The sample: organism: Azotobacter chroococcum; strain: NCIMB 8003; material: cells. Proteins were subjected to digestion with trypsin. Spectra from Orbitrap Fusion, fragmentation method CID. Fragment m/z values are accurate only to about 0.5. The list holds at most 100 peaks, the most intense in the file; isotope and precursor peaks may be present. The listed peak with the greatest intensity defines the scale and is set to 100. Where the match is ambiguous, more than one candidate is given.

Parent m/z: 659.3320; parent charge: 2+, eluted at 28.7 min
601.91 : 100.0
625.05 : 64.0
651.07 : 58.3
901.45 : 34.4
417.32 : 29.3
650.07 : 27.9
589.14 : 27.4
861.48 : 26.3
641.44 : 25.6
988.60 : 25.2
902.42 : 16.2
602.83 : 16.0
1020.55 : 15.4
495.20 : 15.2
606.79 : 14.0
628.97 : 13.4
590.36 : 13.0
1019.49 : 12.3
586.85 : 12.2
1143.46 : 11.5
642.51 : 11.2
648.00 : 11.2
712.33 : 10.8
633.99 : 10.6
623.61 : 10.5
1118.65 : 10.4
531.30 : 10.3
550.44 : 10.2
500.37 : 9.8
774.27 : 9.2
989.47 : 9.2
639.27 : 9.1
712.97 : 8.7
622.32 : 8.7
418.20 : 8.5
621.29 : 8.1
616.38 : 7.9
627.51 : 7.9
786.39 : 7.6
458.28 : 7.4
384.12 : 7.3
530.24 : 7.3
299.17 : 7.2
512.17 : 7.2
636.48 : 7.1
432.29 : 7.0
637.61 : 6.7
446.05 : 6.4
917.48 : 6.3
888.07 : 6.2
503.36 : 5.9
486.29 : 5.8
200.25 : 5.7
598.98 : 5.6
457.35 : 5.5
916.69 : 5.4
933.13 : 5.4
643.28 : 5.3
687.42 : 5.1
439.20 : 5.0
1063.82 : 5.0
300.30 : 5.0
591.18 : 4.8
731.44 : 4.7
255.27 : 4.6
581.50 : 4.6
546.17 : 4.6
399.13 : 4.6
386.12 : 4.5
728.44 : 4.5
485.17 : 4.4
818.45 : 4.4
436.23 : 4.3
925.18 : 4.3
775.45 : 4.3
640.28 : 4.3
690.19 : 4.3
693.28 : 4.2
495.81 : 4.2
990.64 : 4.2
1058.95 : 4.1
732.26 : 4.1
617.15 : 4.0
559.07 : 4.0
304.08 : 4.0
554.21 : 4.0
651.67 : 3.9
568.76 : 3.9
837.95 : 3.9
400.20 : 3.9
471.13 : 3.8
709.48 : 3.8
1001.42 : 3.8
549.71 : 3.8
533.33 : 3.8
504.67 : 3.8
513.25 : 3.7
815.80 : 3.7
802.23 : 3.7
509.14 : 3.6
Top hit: DREVSQADLER
Conf.: 99%
PTMs: none; Molecular formula: C52H88N18O22; Precursor mass error: +13.2 ppm; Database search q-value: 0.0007; Observed mass: 1316.649 Da; Residues the ladder does not order: R2-E3, Q6-A7
What each peak is: y2 = 304.08, b3-NH3 = 384.12, y3-H2O = 399.13, y3 = 417.32, y3 isotope = 418.20, b4 = 500.37, y10++ = 601.91, precursor-H2O++ = 650.07, precursor-NH3++ = 651.07, y6 = 731.44, b7 = 786.39, y7 = 818.45, b8 = 901.45, b8 isotope = 902.42, y8 = 917.48, b10 = 1143.46